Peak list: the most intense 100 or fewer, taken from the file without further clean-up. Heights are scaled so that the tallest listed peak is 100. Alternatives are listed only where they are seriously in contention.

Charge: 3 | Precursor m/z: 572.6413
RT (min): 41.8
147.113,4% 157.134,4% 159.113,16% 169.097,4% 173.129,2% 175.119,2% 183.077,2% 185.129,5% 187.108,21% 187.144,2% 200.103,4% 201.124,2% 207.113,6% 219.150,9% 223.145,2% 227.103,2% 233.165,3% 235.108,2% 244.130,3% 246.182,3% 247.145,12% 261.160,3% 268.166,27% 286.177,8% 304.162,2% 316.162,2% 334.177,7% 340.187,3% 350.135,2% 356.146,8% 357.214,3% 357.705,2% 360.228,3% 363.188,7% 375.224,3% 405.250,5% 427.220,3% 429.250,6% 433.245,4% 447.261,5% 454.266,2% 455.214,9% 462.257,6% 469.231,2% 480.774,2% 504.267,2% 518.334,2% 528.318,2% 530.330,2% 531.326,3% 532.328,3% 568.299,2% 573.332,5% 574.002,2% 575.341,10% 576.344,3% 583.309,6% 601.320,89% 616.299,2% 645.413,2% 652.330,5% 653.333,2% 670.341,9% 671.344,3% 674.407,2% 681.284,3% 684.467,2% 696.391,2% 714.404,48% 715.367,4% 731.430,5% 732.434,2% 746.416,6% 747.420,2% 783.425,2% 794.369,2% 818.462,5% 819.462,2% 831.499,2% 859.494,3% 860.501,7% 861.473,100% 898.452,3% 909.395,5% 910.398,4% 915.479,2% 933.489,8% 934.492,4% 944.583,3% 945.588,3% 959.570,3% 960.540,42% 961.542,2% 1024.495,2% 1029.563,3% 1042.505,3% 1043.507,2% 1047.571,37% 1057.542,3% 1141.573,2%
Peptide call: KDPLESIDSGVLVSEK
Estimated confidence: near certain
Error: +1.8 ppm
Backbone bonds with an ion: 12 of 15
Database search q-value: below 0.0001
Residues whose order the peaks leave open: K1-D2, P3-L4, S14-E15
Matched peaks:
mz,ion
147.113,y1
363.188,y3
462.257,y4
575.341,y5
674.407,y6
731.430,y7
818.462,y8
933.489,y9
244.130,b2
454.266,b4
583.309,b5
670.341,b6
783.425,b7
898.452,b8
1042.505,b10
1141.573,b11
714.404,y7-NH3
357.214,y7-H2O++
357.705,y7-NH3++
915.479,y9-H2O
227.103,b2-NH3
652.330,b6-H2O
1024.495,b10-H2O
340.187,internal PLE
427.220,internal PLES
455.214,internal DPLE
576.344,y5 13C
653.333,b6-H2O 13C
671.344,b6 13C
732.434,y7 13C
819.462,y8 13C
934.492,y9 13C
1043.507,b10 13C

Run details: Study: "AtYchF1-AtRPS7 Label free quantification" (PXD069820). Organism: Arabidopsis thaliana. Total protein from 11-day-old whole seedlings, chloroform-methanol precipitation, urea lysis, DTT/iodoacetamide, overnight tryptic digestion, C18 desalting; label-free LC-MS/MS on an Orbitrap Fusion Lumos. For digestion, trypsin was used. Tandem mass spectra were obtained on Orbitrap Fusion Lumos by means of HCD fragmentation.